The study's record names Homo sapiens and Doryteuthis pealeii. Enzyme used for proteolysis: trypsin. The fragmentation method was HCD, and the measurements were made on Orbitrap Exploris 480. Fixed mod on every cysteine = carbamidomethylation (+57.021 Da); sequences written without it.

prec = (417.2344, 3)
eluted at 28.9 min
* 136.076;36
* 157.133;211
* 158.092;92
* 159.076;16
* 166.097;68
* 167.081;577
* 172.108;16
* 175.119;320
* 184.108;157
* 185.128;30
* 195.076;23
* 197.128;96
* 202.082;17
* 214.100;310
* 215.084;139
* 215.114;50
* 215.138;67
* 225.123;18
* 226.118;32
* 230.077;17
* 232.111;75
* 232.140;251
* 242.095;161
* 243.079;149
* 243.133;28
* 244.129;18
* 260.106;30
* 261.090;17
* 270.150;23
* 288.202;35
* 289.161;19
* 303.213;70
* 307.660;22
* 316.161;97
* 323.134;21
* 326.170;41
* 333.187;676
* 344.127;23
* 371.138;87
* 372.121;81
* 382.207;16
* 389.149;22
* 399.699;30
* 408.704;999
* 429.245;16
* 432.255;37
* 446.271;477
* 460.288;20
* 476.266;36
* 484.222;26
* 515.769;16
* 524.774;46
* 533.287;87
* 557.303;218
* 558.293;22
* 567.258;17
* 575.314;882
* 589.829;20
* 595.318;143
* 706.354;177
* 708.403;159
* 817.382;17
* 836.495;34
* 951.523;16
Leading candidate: ALNDKLYEKR
Confidence: 0.99
Share of listed intensity explained: 18% | Cleavages seen: 9 of 9 | Measured neutral mass: 1248.681 Da
Ion assignments:
* 136.076;36 (Y immonium)
* 157.133;211 (a2)
* 158.092;92 (y1-17)
* 159.076;16 (?)
* 166.097;68 (?)
* 167.081;577 (?)
* 172.108;16 (?)
* 175.119;320 (y1)
* 184.108;157 (?)
* 185.128;30 (b2)
* 195.076;23 (?)
* 197.128;96 (?)
* 202.082;17 (?)
* 214.100;310 (?)
* 215.084;139 (?)
* 215.114;50 (?)
* 215.138;67 (?)
* 225.123;18 (?)
* 226.118;32 (?)
* 230.077;17 (?)
* 232.111;75 (?)
* 232.140;251 (?)
* 242.095;161 (?)
* 243.079;149 (?)
* 243.133;28 (?)
* 244.129;18 (?)
* 260.106;30 (?)
* 261.090;17 (?)
* 270.150;23 (?)
* 288.202;35 (?)
* 289.161;19 (y4-18(2+))
* 303.213;70 (y2)
* 307.660;22 (?)
* 316.161;97 (?)
* 323.134;21 (?)
* 326.170;41 (?)
* 333.187;676 (?)
* 344.127;23 (?)
* 371.138;87 (?)
* 372.121;81 (?)
* 382.207;16 (?)
* 389.149;22 (?)
* 399.699;30 (?)
* 408.704;999 (?)
* 429.245;16 (?)
* 432.255;37 (y3)
* 446.271;477 (?)
* 460.288;20 (?)
* 476.266;36 (y7(2+))
* 484.222;26 (?)
* 515.769;16 (?)
* 524.774;46 (y8-17(2+))
* 533.287;87 (y8(2+))
* 557.303;218 (?)
* 558.293;22 (?)
* 567.258;17 (?)
* 575.314;882 (?)
* 589.829;20 (y9(2+))
* 595.318;143 (y4)
* 706.354;177 (?)
* 708.403;159 (y5)
* 817.382;17 (?)
* 836.495;34 (y6)
* 951.523;16 (y7)